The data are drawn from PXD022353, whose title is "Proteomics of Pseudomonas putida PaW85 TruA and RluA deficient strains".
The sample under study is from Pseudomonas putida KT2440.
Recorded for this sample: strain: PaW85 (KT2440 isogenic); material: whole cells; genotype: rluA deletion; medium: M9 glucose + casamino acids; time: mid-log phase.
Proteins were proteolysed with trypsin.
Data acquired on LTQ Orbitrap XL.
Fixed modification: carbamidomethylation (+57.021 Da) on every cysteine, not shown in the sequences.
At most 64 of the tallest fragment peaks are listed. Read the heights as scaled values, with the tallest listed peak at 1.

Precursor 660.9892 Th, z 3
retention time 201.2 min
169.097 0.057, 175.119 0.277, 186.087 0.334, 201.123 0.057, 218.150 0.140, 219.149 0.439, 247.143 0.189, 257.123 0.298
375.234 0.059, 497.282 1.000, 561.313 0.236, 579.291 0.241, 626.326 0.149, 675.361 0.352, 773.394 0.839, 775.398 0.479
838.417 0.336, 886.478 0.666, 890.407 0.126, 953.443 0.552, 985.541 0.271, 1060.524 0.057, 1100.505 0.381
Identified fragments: 175.119 (y1 +R), 375.234 (y3 +TV), 561.313 (y4 +W), 675.361 (y5 +N), 838.417 (y6 +Y), 953.443 (y7 +D), 1100.505 (y8 +F), 247.143 (b2 +VF), 219.149 (a2)
ID: VFATTPTYFDYNWTVR
Confidence: 0.99
Alternatives: n/a
Mods: none; Calculated mass: 1979.9418 Da; Mass error: +2.0 ppm; Share of listed intensity explained: 37%; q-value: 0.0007; From protein: Phosphonate transport system-binding protein (ptxB, Q88PM6); Position in protein: 210-225